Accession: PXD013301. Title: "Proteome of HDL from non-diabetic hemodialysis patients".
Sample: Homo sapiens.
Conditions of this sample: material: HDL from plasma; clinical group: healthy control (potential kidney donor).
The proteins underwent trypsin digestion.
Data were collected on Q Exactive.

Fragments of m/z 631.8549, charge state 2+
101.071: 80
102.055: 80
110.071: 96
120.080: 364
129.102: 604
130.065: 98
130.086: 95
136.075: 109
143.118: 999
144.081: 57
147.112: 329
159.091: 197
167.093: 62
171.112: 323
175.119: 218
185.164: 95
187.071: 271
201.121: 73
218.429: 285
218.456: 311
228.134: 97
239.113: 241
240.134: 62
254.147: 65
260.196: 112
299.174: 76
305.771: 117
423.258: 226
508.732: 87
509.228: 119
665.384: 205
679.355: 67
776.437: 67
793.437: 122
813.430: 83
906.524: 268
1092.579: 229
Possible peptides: {"GLGELQELYLK": "confident, 99%"}
Mods: none | Elemental formula: C58H95N13O18 | Calculated monoisotopic mass: 1261.6918 Da | Species: Homo sapiens | Precursor neutral mass: 1261.695 Da
Annotated peaks:
ion	m/z
immonium Q	101.071
immonium E	102.055
y1-H2O	129.102
y1-NH3	130.086
immonium Y	136.075
a2	143.118
y1	147.112
b2	171.112
int GE	187.071
b3	228.134
y2	260.196
y3	423.258
y5	665.384
y6	793.437
y7	906.524
y9	1092.579